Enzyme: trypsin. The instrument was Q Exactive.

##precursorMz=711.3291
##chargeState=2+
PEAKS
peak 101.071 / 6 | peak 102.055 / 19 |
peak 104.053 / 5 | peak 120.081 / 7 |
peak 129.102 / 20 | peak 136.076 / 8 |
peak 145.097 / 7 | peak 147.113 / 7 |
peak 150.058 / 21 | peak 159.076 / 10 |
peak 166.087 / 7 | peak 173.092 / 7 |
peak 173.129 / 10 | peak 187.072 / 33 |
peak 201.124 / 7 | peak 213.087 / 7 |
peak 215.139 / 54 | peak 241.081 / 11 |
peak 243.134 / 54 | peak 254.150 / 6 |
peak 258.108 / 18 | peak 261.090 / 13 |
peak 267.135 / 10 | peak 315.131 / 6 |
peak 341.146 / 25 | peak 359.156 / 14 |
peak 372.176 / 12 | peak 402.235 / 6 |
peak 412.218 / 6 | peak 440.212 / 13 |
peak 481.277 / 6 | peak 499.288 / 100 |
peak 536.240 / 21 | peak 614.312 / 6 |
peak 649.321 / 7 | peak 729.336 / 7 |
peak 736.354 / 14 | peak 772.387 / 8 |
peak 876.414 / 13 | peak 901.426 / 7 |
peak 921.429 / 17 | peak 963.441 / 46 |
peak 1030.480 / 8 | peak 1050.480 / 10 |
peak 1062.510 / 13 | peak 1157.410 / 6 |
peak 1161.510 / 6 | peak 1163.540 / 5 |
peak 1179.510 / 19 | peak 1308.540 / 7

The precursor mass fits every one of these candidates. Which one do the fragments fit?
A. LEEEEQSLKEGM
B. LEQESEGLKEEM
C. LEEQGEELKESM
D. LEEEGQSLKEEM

(D)
Count the b and y ions that match: 7 for A, 6 for B, 7 for C and 10 for D.

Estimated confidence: almost certain
Annotation: 215.139 a2; 243.134 b2; 150.058 y1; 536.240 y4; 102.055 immonium E; 1179.510 y10; 921.429 y8; 736.354 y6; 261.090 y2-18; 372.176 b3; 1050.480 y9; 649.321 y5; 1308.540 y11; 101.071 immonium Q; 315.131 internal EGQ; 1161.510 y10-18; 104.053 immonium M
Probably co-isolated: GEATVSFDDPPSAK/2 at m/z 710.83, with 147.113 y1; 187.072 b2; 258.108 b3; 359.156 b4; 402.235 y4; 499.288 y5; 614.312 y6; 729.336 y7; 876.414 y8; 963.441 y9; 1062.510 y10